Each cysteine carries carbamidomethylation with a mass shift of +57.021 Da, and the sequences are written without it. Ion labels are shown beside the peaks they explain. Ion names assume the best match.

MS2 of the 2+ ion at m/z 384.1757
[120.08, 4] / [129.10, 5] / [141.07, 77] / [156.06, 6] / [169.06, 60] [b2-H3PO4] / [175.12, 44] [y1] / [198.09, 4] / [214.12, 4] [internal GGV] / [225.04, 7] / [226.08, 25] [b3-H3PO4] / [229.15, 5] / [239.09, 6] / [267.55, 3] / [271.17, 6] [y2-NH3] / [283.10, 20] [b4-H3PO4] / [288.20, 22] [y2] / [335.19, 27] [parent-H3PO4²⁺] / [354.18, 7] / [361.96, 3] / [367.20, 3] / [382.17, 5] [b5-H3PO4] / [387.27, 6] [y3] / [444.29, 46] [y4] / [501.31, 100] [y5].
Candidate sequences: {"[Acetyl]-S[Phospho]GGGVIR": 0.99}
Mods: acetylation on the N-terminus and phosphorylation on S1
Elemental formula: C28H51N10O13P
Monoisotopic mass: 766.3375 Da
Precursor error: -0.8 ppm
Share of listed intensity explained: 74%
Bond coverage: 5 of 6
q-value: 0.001
Measured neutral mass: 766.337 Da

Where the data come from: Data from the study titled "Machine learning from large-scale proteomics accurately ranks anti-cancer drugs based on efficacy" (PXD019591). The material is from Homo sapiens. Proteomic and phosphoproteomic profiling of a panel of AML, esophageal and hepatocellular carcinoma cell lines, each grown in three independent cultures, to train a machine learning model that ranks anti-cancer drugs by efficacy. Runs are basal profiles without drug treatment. Enzyme used for proteolysis: trypsin. Data acquired on Q Exactive Plus.